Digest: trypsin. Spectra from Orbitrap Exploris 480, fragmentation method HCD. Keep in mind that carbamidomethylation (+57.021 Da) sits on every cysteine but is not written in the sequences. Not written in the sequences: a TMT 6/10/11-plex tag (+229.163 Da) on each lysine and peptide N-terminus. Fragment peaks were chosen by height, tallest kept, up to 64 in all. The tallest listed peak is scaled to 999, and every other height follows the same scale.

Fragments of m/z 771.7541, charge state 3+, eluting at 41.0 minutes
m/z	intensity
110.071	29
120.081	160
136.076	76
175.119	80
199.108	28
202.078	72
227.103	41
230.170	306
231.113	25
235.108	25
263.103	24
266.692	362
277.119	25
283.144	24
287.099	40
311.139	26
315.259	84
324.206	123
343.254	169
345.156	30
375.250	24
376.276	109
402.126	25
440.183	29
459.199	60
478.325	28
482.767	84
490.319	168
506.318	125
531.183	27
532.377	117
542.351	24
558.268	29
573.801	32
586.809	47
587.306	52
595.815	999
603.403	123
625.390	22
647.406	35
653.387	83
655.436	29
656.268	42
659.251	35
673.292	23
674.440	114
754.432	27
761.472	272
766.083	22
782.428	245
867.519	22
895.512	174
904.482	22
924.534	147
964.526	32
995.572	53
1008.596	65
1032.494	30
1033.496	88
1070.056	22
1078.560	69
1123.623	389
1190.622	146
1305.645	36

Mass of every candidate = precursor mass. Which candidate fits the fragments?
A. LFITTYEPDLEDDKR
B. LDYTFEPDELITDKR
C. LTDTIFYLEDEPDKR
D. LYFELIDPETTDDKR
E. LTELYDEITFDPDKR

Selected: D, LYFELIDPETTDDKR.

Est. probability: 0.99
Peaks accounted for:
* 175.119 = y1
* 532.377 = y2
* 266.692 = y2(2+)
* 647.406 = y3
* 324.206 = y3(2+)
* 964.526 = y6
* 482.767 = y6(2+)
* 1190.622 = y8
* 595.815 = y8(2+)
* 1305.645 = y9
* 343.254 = b1
* 506.318 = b2
* 653.387 = b3
* 782.428 = b4
* 895.512 = b5
* 1008.596 = b6
* 1123.623 = b7
* 586.809 = y8-H2O(2+)
* 587.306 = y8-NH3(2+)
* 315.259 = a1
* 478.325 = a2
* 625.390 = a3
* 754.432 = a4
* 867.519 = a5
* 199.108 = internal PE-CO
* 227.103 = internal PE
* 277.119 = internal FE
* 283.144 = internal YF-CO
* 311.139 = internal YF
* 440.183 = internal YFE
* 659.251 = internal PETTDD
* 120.081 = F immonium
* 136.076 = Y immonium
* 230.170 = whole tag